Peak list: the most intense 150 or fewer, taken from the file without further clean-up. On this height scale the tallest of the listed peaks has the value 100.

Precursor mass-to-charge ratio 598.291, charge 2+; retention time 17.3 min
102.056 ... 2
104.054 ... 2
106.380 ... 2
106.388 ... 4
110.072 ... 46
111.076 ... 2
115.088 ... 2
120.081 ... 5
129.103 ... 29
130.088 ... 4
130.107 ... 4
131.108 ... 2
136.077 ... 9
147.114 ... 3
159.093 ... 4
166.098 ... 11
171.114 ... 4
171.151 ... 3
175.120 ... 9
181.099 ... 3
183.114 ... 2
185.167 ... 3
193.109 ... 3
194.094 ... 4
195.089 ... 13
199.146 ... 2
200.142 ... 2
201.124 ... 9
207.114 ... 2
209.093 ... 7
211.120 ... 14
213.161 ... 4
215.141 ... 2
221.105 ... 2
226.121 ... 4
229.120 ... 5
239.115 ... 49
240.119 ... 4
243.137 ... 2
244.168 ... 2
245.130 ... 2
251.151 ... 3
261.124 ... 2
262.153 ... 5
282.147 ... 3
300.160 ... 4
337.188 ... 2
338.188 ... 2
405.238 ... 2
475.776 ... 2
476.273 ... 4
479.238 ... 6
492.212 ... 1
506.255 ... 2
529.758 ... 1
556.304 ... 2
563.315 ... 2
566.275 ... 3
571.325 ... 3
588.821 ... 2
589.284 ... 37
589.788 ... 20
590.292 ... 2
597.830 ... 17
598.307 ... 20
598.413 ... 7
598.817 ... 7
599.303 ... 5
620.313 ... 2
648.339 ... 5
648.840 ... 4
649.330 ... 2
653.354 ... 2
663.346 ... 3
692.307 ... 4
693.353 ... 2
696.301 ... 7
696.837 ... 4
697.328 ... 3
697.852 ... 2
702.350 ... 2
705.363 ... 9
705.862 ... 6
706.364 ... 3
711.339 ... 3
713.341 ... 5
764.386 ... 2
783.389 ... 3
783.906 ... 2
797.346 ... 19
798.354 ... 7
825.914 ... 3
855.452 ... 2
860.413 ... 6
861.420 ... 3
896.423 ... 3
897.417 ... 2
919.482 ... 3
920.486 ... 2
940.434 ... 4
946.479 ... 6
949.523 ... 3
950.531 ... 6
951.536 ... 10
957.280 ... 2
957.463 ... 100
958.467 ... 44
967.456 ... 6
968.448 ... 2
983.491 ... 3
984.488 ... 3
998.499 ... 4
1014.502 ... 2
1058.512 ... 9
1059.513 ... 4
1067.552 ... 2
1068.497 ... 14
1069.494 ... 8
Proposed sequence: EVAVTGFDDSR [85%]
Chemical formula: C50H78N14O20
Theoretical neutral mass: 1194.5517 Da
Share of listed intensity explained: 18%
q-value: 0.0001
Observed mass: 1194.567 Da
Assigned peaks: 102.056 (a1); 120.081 (Imm-F); 175.120 (y1); 201.124 (a2); 229.120 (b2); 245.130 (y2-NH3); 262.153 (y2); 282.147 (b3-H2O); 300.160 (b3); 492.212 (y4); 589.284 (precursor-H2O++); 589.788 (precursor-H2O++ M+1); 590.292 (precursor-H2O++ M+2); 696.301 (y6); 797.346 (y7); 798.354 (y7 M+1); 896.423 (y8); 967.456 (y9)
Likely also present: HTPFFNNYR [z=2] - 239.115 (b2); 566.275 (y4); 713.341 (y5); 860.413 (y6); 957.463 (y7); 1058.512 (y8)

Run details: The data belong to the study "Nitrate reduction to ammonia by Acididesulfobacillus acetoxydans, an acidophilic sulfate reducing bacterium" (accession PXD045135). The sample was taken from Acididesulfobacillus acetoxydans. Recorded for this sample: strain: DSM 29876; material: cells; medium: anoxic basal medium with glycerol and yeast extract; time: mid-exponential phase; treatment: nitrate as electron acceptor (20 mM nitrate). Proteolytic enzyme: trypsin. Instrument = Orbitrap Exploris 480; fragmentation = HCD.